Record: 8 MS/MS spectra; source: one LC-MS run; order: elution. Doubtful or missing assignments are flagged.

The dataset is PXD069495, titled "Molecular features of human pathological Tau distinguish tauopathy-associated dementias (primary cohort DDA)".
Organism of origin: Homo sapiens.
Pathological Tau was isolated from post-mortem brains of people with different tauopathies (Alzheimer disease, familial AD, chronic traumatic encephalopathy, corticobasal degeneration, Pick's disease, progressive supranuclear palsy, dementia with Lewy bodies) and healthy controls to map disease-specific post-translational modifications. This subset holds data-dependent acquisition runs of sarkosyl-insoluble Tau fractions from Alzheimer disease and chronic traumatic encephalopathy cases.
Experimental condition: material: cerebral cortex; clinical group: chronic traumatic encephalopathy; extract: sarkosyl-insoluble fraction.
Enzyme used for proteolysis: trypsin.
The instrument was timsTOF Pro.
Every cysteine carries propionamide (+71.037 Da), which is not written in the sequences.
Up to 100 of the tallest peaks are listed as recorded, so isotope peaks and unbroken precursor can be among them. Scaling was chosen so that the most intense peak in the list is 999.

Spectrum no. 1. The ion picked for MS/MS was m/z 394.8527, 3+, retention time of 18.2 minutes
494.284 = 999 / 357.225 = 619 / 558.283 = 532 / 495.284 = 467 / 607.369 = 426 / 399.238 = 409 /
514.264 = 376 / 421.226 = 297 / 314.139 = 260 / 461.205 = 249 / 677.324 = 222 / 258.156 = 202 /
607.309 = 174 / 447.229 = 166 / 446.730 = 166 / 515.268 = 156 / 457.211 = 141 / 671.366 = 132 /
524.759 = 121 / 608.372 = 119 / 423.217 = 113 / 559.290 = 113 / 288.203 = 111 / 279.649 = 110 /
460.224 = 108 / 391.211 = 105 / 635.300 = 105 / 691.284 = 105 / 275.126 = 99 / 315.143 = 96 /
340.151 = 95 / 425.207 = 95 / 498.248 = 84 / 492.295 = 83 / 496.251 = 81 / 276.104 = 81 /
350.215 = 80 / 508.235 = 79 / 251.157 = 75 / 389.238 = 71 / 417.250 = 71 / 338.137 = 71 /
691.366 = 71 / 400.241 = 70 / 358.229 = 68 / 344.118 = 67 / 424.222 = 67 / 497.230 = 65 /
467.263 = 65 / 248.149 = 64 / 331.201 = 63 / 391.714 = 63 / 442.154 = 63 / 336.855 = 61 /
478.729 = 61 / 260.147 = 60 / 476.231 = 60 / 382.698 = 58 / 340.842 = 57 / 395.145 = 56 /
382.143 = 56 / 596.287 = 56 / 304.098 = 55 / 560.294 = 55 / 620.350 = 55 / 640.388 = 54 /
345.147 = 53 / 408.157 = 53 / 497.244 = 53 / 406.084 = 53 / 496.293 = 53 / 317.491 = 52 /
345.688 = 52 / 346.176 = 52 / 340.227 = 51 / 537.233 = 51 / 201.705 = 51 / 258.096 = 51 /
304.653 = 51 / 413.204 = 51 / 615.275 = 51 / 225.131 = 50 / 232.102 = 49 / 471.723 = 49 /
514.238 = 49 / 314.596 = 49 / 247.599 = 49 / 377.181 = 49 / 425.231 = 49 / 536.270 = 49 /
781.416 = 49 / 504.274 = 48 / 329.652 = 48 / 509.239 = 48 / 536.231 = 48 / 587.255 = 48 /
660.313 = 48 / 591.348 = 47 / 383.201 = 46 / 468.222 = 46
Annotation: [(258.156, "y2-CH4SO"), (279.649, "y4^2+"), (338.137, "b3"), (357.225, "y3-CH4SO"), (358.229, "y3-CH4SO iso1"), (391.211, "y6-CH4SO^2+"), (391.714, "y6-CH4SO^2+ iso1"), (421.226, "y3"), (423.217, "y6^2+"), (446.730, "y7-CH4SO^2+"), (447.229, "y7-CH4SO^2+ iso1"), (478.729, "y7^2+"), (494.284, "y4-CH4SO"), (495.284, "y4-CH4SO iso1"), (558.283, "y4"), (559.290, "y4 iso1"), (560.294, "y4 iso2"), (607.369, "y5-CH4SO"), (608.372, "y5-CH4SO iso1"), (671.366, "y5"), (781.416, "y6-CH4SO")]
Sequences that fit:
1) EPE[Dehydrated]CIHVM[Oxidation]R (25%)
2) E[Dehydrated]PECIHVM[Oxidation]R (10%)
Precursor neutral mass: 1181.536 Da

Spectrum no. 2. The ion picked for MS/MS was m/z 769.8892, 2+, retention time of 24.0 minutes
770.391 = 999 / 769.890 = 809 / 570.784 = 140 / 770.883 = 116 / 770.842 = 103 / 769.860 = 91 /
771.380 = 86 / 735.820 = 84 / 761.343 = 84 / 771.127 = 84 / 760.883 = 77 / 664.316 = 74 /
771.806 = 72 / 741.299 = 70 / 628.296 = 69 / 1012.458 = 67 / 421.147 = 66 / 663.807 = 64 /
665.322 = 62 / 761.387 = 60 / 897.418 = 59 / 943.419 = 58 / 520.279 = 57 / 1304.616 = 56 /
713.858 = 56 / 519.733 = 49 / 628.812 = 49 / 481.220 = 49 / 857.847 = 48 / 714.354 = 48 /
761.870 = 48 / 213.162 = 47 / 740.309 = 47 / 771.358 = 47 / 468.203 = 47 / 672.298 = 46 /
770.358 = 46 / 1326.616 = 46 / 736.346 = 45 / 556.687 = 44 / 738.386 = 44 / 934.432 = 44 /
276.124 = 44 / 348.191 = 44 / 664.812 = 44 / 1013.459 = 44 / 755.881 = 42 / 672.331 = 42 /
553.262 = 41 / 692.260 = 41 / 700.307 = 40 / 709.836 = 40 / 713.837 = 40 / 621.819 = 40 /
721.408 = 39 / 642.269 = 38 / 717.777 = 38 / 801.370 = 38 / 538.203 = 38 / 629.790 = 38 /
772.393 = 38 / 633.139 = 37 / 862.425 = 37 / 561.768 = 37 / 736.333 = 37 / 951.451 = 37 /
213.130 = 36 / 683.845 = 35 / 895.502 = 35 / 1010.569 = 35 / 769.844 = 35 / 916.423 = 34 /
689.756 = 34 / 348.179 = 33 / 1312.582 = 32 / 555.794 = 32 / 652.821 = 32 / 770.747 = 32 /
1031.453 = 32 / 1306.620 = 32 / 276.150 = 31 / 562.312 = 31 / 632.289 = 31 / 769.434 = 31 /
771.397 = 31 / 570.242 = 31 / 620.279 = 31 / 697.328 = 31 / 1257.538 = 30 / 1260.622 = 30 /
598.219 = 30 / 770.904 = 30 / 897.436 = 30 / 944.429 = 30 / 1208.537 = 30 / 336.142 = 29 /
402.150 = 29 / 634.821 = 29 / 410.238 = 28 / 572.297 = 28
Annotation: [(213.162, "b2"), (348.191, "y3"), (520.279, "y5"), (561.768, "y10-H2O^2+"), (570.784, "y10^2+"), (628.296, "y11^2+"), (663.807, "y12^2+"), (760.883, "precursor-H2O^2+"), (761.387, "precursor-H2O^2+ iso1"), (769.890, "precursor^2+"), (770.391, "precursor^2+ iso1"), (897.436, "y8"), (1012.458, "y9"), (1013.459, "y9 iso1"), (1326.616, "y12")]
Sequences that fit:
1) IVADKDYS[Formyl]VTANSK (80%)
Precursor neutral mass: 1537.764 Da

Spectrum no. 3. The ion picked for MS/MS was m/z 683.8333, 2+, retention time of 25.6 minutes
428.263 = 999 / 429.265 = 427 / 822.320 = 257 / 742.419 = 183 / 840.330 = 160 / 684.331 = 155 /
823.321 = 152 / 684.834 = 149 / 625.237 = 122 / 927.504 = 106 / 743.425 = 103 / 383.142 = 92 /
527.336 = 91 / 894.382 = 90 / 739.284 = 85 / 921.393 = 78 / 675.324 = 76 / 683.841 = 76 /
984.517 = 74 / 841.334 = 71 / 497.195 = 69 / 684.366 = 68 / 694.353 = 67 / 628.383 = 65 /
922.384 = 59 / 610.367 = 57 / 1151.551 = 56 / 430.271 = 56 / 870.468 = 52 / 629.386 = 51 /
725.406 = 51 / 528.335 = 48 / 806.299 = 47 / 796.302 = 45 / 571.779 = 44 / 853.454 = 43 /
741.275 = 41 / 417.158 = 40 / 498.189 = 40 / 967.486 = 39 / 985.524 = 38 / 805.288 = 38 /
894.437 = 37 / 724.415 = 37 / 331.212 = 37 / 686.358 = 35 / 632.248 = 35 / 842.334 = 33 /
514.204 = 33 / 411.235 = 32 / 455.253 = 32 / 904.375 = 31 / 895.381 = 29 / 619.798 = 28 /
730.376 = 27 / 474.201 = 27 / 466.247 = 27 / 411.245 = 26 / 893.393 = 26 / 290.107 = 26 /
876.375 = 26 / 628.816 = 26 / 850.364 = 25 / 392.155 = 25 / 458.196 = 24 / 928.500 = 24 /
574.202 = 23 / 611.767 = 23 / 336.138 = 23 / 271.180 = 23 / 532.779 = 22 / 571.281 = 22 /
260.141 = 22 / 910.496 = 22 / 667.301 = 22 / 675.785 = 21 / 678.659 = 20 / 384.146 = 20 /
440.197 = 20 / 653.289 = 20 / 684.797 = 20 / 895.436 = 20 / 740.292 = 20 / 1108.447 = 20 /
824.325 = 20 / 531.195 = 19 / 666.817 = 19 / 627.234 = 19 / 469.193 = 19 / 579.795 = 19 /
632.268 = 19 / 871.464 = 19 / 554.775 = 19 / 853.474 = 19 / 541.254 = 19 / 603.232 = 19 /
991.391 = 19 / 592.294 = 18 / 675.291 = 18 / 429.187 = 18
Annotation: [(331.212, "y3"), (383.142, "b3"), (384.146, "b3 iso1"), (411.235, "y4-NH3"), (417.158, "internal CGGQ"), (428.263, "y4"), (429.265, "y4 iso1"), (430.271, "y4 iso2"), (455.253, "y9-H2O^2+"), (527.336, "y5"), (528.335, "y5 iso1"), (571.281, "y11-NH3^2+"), (579.795, "y11^2+"), (610.367, "y6-H2O"), (619.798, "y12-NH3^2+"), (625.237, "b6"), (628.383, "y6"), (629.386, "y6 iso1"), (675.324, "precursor-NH3^2+"), (724.415, "y7-H2O"), (725.406, "y7-NH3"), (739.284, "b7"), (740.292, "b7 iso1"), (742.419, "y7"), (743.425, "y7 iso1"), (822.320, "b8-H2O"), (823.321, "b8-H2O iso1"), (824.325, "b8-H2O iso2"), (840.330, "b8"), (841.334, "b8 iso1"), (842.334, "b8 iso2"), (853.454, "y8-NH3"), (870.468, "y8"), (871.464, "y8 iso1"), (910.496, "y9-NH3"), (921.393, "b9-H2O"), (922.384, "b9-NH3"), (927.504, "y9"), (928.500, "y9 iso1"), (967.486, "y10-NH3"), (984.517, "y10"), (985.524, "y10 iso1")]
Sequences that fit:
1) [Glu->pyro-Glu]-EPCGGQNTVPGVR (75%)
Precursor neutral mass: 1365.652 Da

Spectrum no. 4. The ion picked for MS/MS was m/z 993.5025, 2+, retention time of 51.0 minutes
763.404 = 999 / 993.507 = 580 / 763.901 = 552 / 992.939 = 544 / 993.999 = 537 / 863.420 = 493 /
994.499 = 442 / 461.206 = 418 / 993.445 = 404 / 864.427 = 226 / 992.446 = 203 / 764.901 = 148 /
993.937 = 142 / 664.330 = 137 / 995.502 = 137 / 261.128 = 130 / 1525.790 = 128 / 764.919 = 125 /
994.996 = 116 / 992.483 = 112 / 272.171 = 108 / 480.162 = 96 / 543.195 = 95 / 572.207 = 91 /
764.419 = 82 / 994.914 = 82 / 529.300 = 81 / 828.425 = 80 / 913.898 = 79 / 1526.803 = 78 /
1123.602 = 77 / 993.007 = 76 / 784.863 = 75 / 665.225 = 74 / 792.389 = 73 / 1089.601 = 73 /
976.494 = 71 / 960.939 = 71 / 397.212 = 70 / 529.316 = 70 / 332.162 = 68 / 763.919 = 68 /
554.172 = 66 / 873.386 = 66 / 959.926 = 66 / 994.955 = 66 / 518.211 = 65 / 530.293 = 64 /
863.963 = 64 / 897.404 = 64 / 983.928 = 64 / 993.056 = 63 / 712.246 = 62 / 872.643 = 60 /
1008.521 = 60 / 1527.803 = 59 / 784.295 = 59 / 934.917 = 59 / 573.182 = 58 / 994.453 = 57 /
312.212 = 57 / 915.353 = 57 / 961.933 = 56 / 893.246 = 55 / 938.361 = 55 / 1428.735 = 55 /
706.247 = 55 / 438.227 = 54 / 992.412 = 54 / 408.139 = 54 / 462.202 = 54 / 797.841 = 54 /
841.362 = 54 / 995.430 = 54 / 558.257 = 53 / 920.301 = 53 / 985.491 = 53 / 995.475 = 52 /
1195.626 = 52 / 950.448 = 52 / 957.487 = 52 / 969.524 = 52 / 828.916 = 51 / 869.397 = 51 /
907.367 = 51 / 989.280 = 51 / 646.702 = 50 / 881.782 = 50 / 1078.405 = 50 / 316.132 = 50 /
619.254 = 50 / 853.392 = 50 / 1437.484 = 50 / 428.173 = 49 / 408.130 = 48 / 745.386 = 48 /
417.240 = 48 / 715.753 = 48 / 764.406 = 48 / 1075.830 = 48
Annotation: [(261.128, "b2"), (332.162, "b3"), (461.206, "b4"), (558.257, "b5"), (664.330, "y7"), (763.404, "y15^2+"), (763.901, "y15^2+ iso1"), (764.406, "y15^2+ iso2"), (792.389, "y8"), (863.420, "y9"), (864.427, "y9 iso1"), (897.404, "b8"), (976.494, "y10"), (993.507, "precursor^2+"), (1089.601, "y11"), (1123.602, "b10"), (1428.735, "y14"), (1525.790, "y15"), (1526.803, "y15 iso1"), (1527.803, "y15 iso2")]
Sequences that fit:
1) M[Oxidation]LAEPPQNLIAQSQSGTGK (99%)
Mods: oxidation on M1 | Explained intensity: 38% | Precursor neutral mass: 1984.990 Da | Termini: one end was not made by the enzyme

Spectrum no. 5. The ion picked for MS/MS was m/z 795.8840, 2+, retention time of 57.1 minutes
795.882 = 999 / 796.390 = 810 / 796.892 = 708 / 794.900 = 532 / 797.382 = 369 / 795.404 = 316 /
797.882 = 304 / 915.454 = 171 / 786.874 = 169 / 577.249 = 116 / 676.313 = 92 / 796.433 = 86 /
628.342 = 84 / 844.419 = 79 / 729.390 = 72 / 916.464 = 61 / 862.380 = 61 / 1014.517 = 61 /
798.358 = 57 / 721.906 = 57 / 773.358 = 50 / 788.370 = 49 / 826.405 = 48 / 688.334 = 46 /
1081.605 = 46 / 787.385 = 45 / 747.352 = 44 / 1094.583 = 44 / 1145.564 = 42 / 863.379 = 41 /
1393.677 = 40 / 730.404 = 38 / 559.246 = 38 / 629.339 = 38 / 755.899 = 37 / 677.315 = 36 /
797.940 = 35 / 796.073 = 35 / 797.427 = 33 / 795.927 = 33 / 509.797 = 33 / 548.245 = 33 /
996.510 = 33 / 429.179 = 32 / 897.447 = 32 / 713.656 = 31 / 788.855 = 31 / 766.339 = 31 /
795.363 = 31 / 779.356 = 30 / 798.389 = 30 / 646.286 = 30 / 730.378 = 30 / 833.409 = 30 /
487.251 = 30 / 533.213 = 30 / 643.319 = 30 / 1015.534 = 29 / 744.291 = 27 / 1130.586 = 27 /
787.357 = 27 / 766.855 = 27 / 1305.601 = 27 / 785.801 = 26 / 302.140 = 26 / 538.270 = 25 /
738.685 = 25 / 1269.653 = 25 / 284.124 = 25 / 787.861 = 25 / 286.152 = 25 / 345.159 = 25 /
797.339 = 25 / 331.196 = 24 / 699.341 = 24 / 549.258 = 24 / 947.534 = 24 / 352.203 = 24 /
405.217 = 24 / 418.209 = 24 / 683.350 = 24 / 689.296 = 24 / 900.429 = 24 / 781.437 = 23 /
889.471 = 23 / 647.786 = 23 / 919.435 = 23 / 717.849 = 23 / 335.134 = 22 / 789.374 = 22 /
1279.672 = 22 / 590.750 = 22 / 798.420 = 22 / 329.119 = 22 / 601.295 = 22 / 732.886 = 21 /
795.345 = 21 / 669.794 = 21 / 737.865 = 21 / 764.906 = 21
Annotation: [(345.159, "b3-H2O"), (429.179, "b4-NH3"), (577.249, "b5"), (628.342, "y5"), (676.313, "b6"), (677.315, "b6 iso1"), (688.334, "y12^2+"), (729.390, "y6"), (747.352, "b7"), (786.874, "precursor-H2O^2+"), (795.882, "precursor^2+"), (796.390, "precursor^2+ iso1"), (796.892, "precursor^2+ iso2"), (826.405, "y7-H2O"), (844.419, "y7"), (862.380, "b8"), (863.379, "b8 iso1"), (897.447, "y8-H2O"), (915.454, "y8"), (916.464, "y8 iso1"), (996.510, "y9-H2O"), (1014.517, "y9"), (1145.564, "y10")]
Sequences that fit:
1) QSFT[Dehydrated]MVADTPENLR (50%)
2) QS[Dehydrated]FTMVADTPENLR (35%)
Source protein: LIM and SH3 domain protein 1 (LASP1, Q14847) | Protein positions: 60-73 | Precursor neutral mass: 1589.753 Da

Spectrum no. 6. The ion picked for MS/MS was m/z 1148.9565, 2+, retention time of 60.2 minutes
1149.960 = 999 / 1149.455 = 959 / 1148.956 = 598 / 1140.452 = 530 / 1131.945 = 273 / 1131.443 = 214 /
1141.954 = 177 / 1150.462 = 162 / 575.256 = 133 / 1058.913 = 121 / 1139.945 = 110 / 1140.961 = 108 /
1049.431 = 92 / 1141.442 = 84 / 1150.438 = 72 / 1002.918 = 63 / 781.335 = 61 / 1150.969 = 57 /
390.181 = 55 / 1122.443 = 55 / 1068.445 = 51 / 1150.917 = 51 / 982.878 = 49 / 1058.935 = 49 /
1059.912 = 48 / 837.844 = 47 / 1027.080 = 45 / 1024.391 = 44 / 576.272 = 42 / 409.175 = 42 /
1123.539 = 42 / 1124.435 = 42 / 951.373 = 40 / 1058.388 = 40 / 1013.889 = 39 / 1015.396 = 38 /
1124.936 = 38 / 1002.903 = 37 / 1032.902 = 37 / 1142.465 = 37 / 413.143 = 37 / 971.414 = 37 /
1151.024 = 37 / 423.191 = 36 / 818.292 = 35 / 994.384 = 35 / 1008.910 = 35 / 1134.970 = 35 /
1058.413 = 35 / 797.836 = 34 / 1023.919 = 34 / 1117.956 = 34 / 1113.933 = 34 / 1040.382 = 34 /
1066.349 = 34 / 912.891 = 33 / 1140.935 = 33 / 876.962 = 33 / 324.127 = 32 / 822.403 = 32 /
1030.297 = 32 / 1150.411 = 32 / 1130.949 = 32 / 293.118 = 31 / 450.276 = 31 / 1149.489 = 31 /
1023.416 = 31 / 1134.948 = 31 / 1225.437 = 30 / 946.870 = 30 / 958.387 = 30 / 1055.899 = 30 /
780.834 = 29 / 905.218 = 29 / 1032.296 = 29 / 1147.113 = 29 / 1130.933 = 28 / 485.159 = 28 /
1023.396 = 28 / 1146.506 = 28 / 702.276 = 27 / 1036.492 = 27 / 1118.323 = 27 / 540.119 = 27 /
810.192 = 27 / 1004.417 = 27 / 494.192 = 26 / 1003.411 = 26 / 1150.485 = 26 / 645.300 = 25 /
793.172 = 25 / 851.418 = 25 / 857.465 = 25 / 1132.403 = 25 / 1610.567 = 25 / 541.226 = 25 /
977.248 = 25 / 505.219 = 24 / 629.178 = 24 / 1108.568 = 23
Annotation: -
Sequences that fit: not identified
Precursor neutral mass: 2295.898 Da

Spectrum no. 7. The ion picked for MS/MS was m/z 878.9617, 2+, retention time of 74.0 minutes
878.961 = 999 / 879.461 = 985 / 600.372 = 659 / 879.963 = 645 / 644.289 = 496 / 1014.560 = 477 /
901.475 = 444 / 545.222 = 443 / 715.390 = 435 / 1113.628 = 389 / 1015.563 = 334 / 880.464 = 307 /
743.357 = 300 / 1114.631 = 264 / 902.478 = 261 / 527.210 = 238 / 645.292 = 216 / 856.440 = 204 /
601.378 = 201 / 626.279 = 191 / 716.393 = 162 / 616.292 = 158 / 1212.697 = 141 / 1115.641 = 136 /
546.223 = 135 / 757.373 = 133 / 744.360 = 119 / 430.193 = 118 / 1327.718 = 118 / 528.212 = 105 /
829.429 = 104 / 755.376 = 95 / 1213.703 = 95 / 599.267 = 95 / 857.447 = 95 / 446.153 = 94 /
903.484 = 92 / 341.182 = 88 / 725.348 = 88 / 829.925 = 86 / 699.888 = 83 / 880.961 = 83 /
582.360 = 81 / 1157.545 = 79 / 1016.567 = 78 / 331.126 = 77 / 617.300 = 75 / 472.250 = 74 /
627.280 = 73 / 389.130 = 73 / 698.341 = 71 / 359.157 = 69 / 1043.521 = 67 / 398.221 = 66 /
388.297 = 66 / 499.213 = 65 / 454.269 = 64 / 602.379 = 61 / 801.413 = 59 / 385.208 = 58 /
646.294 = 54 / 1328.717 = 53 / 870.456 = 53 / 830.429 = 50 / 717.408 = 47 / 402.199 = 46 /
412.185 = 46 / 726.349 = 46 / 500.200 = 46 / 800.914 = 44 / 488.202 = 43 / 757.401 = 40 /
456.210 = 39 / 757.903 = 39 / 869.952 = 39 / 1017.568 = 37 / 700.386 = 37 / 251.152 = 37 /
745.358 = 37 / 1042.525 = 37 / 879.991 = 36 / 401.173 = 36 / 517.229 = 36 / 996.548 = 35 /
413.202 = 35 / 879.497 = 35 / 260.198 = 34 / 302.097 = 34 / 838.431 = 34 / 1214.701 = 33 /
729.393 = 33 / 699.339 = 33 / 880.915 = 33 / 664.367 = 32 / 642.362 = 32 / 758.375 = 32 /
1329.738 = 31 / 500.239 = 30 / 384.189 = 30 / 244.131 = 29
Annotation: [(244.131, "b3"), (260.198, "y2"), (302.097, "internal DAD"), (331.126, "internal GSDA"), (341.182, "internal PDK"), (359.157, "b4"), (385.208, "internal ADVV"), (388.297, "y3"), (389.130, "internal SDAD"), (402.199, "a5"), (412.185, "b5-H2O"), (430.193, "b5"), (454.269, "internal PDKL"), (456.210, "internal DPDK"), (517.229, "a6"), (527.210, "b6-H2O"), (528.212, "b6-H2O iso1"), (545.222, "b6"), (546.223, "b6 iso1"), (582.360, "y5-H2O"), (600.372, "y5"), (601.378, "y5 iso1"), (602.379, "y5 iso2"), (616.292, "a7"), (617.300, "a7 iso1"), (626.279, "b7-H2O"), (627.280, "b7-H2O iso1"), (644.289, "b7"), (645.292, "b7 iso1"), (646.294, "b7 iso2"), (664.367, "y11^2+"), (699.888, "y12^2+"), (700.386, "y12^2+ iso1"), (715.390, "y6"), (716.393, "y6 iso1"), (725.348, "b8-H2O"), (726.349, "b8-H2O iso1"), (743.357, "b8"), (744.360, "b8 iso1"), (745.358, "b8 iso2"), (757.401, "y13^2+"), (757.903, "y13^2+ iso1"), (800.914, "y14^2+"), (801.413, "y14^2+ iso1"), (829.429, "y15^2+"), (829.925, "y15^2+ iso1"), (830.429, "y15^2+ iso2"), (838.431, "b9-H2O"), (856.440, "b9"), (857.447, "b9 iso1"), (869.952, "precursor-H2O^2+"), (870.456, "precursor-NH3^2+"), (878.961, "precursor^2+"), (879.461, "precursor^2+ iso1"), (879.963, "precursor^2+ iso2"), (880.464, "precursor^2+ iso3"), (901.475, "y7"), (902.478, "y7 iso1"), (903.484, "y7 iso2"), (996.548, "y8-H2O"), (1014.560, "y8"), (1015.563, "y8 iso1"), (1016.567, "y8 iso2"), (1017.568, "y8 iso3"), (1042.525, "b10"), (1113.628, "y9"), (1114.631, "y9 iso1"), (1115.641, "y9 iso2"), (1157.545, "b11"), (1212.697, "y10"), (1213.703, "y10 iso1"), (1214.701, "y10 iso2"), (1327.718, "y11"), (1328.717, "y11 iso1")]
Sequences that fit:
1) VGSDADVVIWDPDKLK (99%)
Mods: none | Explained intensity: 90% | Source protein: Dihydropyrimidinase-related protein 1 (CRMP1, Q14194) | Protein positions: 403-418 | Precursor neutral mass: 1755.909 Da | Termini: one end was not made by the enzyme

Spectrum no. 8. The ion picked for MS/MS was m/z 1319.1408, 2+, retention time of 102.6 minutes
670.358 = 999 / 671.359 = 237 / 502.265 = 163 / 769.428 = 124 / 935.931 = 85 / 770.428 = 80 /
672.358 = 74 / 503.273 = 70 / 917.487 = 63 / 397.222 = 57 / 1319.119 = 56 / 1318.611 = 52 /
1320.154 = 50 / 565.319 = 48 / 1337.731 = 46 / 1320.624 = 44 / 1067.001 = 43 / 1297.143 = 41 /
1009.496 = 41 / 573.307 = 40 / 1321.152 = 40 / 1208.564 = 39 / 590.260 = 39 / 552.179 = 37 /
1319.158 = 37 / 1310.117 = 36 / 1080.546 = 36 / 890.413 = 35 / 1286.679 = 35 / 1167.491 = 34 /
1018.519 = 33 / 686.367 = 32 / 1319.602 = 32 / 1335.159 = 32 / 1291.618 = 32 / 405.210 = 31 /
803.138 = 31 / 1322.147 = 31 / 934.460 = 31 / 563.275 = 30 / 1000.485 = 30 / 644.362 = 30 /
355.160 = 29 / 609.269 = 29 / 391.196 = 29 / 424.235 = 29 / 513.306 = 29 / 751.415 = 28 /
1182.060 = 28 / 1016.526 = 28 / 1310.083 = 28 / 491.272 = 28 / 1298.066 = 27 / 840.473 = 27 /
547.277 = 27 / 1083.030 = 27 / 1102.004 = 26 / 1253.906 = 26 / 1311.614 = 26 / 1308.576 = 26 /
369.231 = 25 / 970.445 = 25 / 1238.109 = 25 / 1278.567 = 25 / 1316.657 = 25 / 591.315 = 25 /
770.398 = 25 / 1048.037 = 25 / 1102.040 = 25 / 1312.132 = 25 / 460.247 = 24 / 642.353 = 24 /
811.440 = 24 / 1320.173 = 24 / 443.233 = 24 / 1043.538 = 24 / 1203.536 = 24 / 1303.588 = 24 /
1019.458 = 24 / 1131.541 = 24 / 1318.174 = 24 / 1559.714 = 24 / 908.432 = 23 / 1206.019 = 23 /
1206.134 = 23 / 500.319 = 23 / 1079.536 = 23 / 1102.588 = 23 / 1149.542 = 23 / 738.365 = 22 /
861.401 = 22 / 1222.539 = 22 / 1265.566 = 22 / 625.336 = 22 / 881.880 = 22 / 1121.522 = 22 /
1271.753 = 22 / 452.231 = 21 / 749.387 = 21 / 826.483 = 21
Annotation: [(397.222, "internal PWL"), (405.210, "y3"), (452.231, "internal PAPW"), (502.265, "y4"), (503.273, "y4 iso1"), (573.307, "y5"), (642.353, "b7-H2O"), (670.358, "y6"), (671.359, "y6 iso1"), (672.358, "y6 iso2"), (751.415, "y7-H2O"), (769.428, "y7"), (770.428, "y7 iso1"), (1016.526, "b10"), (1079.536, "y9"), (1131.541, "b11"), (1310.117, "precursor-H2O^2+")]
Sequences that fit:
1) IVTSASTDLQDYTYYFVPAPWLS (90%)
Mods: none | Explained intensity: 45% | Source protein: AP-2 complex subunit alpha-2 (AP2A2, O94973) | Protein positions: 236-258 | Precursor neutral mass: 2636.267 Da | Termini: one end was not made by the enzyme